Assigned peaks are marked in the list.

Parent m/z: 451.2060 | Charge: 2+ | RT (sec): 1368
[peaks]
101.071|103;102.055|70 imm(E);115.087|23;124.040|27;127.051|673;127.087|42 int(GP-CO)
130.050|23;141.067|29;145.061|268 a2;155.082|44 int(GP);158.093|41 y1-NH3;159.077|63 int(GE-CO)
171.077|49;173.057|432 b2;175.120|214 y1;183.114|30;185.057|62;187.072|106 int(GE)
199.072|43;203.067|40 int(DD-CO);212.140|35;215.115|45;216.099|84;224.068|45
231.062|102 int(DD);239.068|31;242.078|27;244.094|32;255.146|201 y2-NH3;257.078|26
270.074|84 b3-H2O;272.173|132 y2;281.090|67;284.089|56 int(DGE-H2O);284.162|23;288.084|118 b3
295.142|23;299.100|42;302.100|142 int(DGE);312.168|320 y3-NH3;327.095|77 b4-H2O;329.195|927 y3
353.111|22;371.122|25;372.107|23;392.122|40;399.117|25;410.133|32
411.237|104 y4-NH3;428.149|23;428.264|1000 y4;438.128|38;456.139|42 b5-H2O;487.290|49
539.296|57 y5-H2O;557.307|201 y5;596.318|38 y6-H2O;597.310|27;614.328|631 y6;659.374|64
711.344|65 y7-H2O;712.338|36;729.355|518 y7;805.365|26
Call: GDDGEVGPR (prob. 99%)
Formula: C35H56N12O16
Calculated monoisotopic mass: 900.3937 Da
Share of listed intensity explained: 76%
Cleavages seen: 7 of 8
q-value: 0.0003
Taxon: Homo sapiens
Measured neutral mass: 900.397 Da
Order taken from the database: G1-D2

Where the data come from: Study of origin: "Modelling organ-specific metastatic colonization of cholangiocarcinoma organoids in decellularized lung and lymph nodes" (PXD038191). In terms of species, the sample is from Homo sapiens. Sample conditions: material: decellularized lung tissue. The peptides result from digestion with trypsin. Mass spectrometer Orbitrap Fusion Lumos, fragmentation HCD.